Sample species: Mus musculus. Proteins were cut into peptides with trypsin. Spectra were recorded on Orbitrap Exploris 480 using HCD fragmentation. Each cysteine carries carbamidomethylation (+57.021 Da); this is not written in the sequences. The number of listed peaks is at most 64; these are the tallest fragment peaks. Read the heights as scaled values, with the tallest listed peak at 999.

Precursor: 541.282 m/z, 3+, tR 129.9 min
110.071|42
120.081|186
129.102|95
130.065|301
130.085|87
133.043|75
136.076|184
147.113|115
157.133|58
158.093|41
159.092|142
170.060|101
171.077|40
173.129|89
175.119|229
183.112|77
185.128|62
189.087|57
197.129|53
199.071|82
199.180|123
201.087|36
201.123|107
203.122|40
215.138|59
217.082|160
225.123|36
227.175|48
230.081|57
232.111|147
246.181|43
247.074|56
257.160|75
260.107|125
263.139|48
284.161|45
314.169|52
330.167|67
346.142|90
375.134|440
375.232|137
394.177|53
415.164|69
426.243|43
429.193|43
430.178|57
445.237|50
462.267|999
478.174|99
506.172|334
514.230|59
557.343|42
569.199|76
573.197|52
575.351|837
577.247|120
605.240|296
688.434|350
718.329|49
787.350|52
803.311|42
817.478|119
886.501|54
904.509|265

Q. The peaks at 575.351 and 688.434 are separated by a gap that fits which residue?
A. The step is 113.083; leucine or isoleucine (L/I) has residue mass 113.084 and matches it.

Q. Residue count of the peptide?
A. 14 residues.

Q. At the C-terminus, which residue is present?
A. R, that is, arginine.

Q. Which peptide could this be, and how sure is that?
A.
1. CVDMVISELISTVR, 0.99

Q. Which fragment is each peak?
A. y4 at 462.267, y5 at 575.351, b3 at 375.134, y6 at 688.434, b4 at 506.172, b5 at 605.240, y8 at 904.509, y1 at 175.119, internal-SE at 217.082, a2 at 232.111, y3 at 375.232, b2 at 260.107, internal-LI-CO at 199.180, a5 at 577.247, y7 at 817.478, internal-IS at 201.123, internal-VDM at 346.142, internal-IS-CO at 173.129, internal-SE-H2O at 199.071, internal-IS-H2O at 183.112, a1 at 133.043, y2-NH3 at 257.160, internal-ISE at 330.167, internal-ST at 189.087, internal-DM at 247.074, y8-H2O at 886.501, b7-H2O at 787.350, y4-NH3 at 445.237, b6 at 718.329, internal-LI at 227.175, y5-H2O at 557.343, y1-NH3 at 158.093, internal-ST-H2O at 171.077

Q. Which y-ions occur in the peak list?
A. y1, y3, y4, y5, y6, y7 and y8.